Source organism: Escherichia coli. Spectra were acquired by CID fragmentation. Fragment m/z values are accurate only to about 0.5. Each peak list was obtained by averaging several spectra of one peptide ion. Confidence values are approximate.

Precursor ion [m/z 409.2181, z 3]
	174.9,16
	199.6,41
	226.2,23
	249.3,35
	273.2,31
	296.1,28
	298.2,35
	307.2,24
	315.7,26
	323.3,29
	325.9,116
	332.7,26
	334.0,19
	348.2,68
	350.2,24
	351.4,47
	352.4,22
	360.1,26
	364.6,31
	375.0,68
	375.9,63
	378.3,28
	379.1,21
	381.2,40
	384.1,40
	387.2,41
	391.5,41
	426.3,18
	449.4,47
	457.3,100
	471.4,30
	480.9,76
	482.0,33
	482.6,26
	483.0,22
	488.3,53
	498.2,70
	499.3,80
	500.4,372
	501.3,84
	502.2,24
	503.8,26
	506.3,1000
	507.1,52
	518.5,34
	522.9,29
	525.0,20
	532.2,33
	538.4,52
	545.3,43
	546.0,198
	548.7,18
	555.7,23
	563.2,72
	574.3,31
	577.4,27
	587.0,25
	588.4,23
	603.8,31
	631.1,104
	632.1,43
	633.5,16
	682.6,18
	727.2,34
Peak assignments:
387.2,y3
500.4,y4
631.1,y5
506.3,y8++
498.2,b4
501.3,y4 13C
632.1,y5 13C
First choice: TLPWPMLDPR
ID confidence: high, 99%
Modifications: none
Backbone bonds with an ion: 5 of 9
From protein: tRNA (cytidine/uridine-2'-O-)-methyltransferase TrmJ (trmJ, P0AE01)
Residues: 85-94
Taxon: Escherichia coli
Order not fixed by the main ion series: T1-L2, P3-W4, D8-R10